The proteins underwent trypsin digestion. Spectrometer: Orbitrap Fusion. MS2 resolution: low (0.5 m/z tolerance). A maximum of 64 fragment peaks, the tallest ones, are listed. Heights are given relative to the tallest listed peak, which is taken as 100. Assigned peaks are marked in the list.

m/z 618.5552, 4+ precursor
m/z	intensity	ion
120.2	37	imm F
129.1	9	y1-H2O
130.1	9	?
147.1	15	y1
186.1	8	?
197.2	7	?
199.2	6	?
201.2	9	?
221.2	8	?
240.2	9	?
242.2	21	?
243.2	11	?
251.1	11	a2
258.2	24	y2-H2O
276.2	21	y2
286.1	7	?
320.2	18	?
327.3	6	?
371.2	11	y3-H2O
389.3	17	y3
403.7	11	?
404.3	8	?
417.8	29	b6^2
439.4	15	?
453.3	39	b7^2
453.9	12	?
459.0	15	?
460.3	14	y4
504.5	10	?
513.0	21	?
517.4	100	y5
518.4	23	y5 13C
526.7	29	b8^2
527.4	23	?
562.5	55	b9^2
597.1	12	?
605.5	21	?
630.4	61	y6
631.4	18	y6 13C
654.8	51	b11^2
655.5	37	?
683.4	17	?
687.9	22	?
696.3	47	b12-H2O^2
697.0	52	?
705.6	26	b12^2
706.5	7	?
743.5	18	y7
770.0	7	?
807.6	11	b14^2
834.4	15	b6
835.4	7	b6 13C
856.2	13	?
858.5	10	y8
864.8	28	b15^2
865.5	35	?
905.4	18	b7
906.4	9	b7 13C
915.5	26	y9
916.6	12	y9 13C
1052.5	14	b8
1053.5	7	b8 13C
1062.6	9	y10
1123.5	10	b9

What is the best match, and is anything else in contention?
DYFRDHAFANATFGDLLGALEK (99%)

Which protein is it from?
Aminopeptidase N (MSMEI_4573, I7FI17), residues 414 to 435.

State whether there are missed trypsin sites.
The peptide has 1, after R4.

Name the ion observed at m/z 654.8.
Identity of m/z 654.8: b11^2 - the first 11 residues (DYFRDHAFANA), charge 2+.

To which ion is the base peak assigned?
The identity of the m/z 517.4 peak is y5: the last 5 residues (GALEK), charge 1+.